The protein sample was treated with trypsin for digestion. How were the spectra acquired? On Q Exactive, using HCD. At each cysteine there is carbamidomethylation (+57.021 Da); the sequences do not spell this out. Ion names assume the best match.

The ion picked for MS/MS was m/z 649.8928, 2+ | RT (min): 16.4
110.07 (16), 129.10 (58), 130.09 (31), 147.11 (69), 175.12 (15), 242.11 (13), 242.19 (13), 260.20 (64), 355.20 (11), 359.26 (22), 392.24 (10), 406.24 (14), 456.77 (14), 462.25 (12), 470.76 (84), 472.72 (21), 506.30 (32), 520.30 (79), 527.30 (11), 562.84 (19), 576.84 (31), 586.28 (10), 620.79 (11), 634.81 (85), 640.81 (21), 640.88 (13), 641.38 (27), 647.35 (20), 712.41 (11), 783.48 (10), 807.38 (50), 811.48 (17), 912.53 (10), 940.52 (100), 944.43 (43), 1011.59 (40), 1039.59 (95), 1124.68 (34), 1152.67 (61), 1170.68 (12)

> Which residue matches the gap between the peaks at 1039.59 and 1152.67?
The gap equals 113.08 and corresponds to leucine or isoleucine (L/I), which has a residue mass of 113.08.

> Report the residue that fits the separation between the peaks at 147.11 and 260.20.
The gap equals 113.09 and corresponds to leucine or isoleucine (L/I), which has a residue mass of 113.08.

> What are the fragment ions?
* 147.11 = y1 +K
* 260.20 = y2 +L
* 359.26 = y3 +V
* 1170.68 = y10
* 242.19 = b2 +KI
* 712.41 = b6
* 811.48 = b7 +V
* 406.24 = b7(2+)
* 940.52 = b8 +E
* 470.76 = b8(2+)
* 1039.59 = b9 +V
* 520.30 = b9(2+)
* 1152.67 = b10 +L
* 576.84 = b10(2+)
* 129.10 = y1-H2O
* 130.09 = y1-NH3
* 462.25 = b8-NH3(2+)
* 783.48 = a7
* 912.53 = a8
* 1011.59 = a9
* 1124.68 = a10
* 640.88 = precursor-H2O(2+)
* 641.38 = precursor-NH3(2+)

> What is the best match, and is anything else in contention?
KIREGQVEVLK (prob. 99%)